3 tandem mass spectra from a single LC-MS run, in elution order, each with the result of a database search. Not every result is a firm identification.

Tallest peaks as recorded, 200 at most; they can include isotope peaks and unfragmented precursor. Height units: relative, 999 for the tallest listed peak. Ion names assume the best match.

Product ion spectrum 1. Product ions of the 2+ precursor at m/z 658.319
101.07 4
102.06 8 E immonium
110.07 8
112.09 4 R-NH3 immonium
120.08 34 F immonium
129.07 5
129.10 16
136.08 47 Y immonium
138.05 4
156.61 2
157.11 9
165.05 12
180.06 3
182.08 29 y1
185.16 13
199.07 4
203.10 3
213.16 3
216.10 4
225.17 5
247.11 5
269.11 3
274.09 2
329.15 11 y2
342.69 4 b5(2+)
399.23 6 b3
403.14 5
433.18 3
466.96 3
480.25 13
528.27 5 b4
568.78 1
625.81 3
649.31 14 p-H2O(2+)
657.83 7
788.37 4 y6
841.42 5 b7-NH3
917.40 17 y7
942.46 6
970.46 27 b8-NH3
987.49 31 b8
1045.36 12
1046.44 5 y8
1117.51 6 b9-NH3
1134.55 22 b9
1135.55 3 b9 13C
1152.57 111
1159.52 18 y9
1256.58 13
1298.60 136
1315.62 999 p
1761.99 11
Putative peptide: RLEERSSEFY
Est. probability: 90%

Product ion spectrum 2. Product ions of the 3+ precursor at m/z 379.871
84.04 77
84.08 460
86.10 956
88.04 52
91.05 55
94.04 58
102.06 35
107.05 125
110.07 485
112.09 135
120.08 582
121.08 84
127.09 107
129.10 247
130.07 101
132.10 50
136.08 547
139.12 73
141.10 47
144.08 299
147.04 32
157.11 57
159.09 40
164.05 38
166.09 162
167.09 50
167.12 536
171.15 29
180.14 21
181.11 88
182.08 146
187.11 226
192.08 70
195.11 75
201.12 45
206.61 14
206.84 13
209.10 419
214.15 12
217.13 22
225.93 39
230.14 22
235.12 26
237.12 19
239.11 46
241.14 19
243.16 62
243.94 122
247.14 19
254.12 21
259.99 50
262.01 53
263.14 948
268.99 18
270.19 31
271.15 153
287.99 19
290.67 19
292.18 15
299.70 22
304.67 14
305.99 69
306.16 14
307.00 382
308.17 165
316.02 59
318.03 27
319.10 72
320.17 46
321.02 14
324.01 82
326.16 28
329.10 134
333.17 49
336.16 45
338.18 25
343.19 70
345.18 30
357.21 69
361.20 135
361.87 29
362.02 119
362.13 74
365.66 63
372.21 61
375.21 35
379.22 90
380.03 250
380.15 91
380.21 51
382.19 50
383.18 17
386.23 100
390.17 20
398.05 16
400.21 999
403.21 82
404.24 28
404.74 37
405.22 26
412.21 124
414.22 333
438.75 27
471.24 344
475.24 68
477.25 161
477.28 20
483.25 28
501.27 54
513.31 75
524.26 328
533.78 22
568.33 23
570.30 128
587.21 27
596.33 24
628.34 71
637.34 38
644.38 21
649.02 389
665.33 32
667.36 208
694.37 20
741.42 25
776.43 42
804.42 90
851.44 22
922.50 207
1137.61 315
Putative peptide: unknown

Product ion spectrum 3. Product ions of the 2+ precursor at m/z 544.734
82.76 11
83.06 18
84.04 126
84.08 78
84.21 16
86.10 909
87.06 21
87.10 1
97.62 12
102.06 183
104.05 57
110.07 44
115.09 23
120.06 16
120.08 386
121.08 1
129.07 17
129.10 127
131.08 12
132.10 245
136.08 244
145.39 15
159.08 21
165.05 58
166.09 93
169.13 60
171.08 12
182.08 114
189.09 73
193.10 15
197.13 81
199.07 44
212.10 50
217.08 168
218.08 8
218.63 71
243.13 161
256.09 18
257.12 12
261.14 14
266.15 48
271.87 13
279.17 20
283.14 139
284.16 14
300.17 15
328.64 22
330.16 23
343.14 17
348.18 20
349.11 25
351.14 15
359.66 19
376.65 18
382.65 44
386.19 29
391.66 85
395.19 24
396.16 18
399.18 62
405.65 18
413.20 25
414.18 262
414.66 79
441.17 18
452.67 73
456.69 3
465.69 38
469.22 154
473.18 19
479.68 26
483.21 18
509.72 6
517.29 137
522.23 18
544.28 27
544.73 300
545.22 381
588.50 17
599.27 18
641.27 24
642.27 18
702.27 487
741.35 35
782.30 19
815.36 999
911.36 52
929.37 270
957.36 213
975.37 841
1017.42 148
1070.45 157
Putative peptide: no confident match

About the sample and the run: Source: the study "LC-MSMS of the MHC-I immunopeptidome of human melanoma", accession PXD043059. Sample from Homo sapiens. Sample details: extract: MHC class I immunoprecipitated peptides. Undigested sample; no protease applied. Measurements were performed with orbitrap as the instrument.